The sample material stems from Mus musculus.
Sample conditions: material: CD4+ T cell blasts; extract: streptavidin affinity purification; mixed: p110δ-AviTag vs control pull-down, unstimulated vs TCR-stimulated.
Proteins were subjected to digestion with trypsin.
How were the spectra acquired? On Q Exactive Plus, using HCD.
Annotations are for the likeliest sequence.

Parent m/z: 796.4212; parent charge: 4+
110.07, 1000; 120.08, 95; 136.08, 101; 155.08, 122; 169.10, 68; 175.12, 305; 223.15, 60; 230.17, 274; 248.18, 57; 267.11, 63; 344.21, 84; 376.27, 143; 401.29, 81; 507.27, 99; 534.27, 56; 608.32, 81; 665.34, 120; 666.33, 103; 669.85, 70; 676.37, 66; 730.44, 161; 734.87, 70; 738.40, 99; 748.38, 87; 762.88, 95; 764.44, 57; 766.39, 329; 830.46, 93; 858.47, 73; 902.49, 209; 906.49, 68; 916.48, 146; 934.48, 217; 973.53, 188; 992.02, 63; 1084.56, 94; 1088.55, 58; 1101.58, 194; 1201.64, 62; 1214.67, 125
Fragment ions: [(110.07, "imm. H"), (766.39, "b5"), (175.12, "y1"), (230.17, "whole tag"), (934.48, "b7"), (902.49, "y8"), (1101.58, "y10"), (973.53, "y9"), (730.44, "y6"), (916.48, "b16^2"), (1214.67, "y11"), (155.08, "int(PG)"), (665.34, "b4"), (136.08, "imm. Y"), (507.27, "b2"), (738.40, "a5"), (762.88, "b13^2"), (1084.56, "y10-NH3"), (748.38, "b5-H2O"), (344.21, "b1"), (608.32, "b3"), (401.29, "y3"), (858.47, "y16^2"), (669.85, "b11^2"), (169.10, "int(PA)"), (906.49, "a7"), (676.37, "y12^2"), (267.11, "int(HE)"), (1201.64, "b10"), (1088.55, "b9"), (534.27, "int(PGLHE)")]
Suggested sequence: (tmt)-NYTGTPAPGLHEGPPLHIQAGDTVELLR (very strong, 99%)
Intensity explained: 87%
Cleavages seen: 19 of 27
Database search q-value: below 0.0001
Protein's organism: Mus musculus
Order not fixed by the main ion series: P6-A7, P8-G9, P14-L16, G21-D22, T23-E25